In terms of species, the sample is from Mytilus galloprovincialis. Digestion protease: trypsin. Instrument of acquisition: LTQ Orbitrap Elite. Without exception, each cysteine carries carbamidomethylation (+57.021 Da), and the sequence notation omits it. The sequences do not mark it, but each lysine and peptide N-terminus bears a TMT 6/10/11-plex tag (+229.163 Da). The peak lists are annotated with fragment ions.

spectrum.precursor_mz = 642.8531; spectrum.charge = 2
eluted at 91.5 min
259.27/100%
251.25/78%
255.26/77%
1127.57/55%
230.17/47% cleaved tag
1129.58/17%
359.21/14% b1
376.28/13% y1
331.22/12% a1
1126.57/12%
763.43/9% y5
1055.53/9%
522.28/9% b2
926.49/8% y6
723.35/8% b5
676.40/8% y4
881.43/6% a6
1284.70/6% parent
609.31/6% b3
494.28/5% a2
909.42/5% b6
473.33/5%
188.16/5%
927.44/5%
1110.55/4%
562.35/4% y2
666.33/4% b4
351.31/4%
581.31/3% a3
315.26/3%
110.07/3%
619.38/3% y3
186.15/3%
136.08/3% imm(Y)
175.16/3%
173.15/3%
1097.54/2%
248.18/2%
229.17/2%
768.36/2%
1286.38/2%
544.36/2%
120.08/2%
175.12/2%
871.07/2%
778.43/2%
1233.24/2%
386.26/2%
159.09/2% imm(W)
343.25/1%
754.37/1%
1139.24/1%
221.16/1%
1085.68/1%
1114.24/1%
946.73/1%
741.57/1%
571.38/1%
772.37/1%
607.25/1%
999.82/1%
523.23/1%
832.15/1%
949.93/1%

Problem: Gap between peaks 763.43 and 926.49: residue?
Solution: gap=163.06; residue=tyrosine (Y); residue mass=163.06

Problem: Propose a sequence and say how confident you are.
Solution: EYSGGWK 99%

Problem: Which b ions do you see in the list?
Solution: b1, b2, b3, b4, b5 and b6.

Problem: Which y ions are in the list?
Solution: y1, y2, y3, y4, y5 and y6.

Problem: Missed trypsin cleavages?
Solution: No missed cleavages.